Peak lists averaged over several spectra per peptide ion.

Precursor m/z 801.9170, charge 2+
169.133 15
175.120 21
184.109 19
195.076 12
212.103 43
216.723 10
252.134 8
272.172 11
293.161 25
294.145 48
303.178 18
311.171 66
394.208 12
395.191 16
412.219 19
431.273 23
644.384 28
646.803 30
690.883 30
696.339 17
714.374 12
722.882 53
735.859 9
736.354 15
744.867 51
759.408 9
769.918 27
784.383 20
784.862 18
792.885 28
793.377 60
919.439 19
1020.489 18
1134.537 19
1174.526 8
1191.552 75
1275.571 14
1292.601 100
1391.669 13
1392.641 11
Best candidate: SAPTGSINM[Oxidation]ISKQPR
Conf.: 60%
Marked peaks: y1 (175.120); y2 (272.172); y13 2+ (722.882); y13-CH4SO 2+ (690.883); y13-NH3 2+ (714.374); prec-CH4SO 2+ (769.918); prec-H2O 2+ (792.885); prec-NH3 2+ (793.377)

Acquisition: The sample analysed here came from Escherichia coli. Fragmentation method: HCD.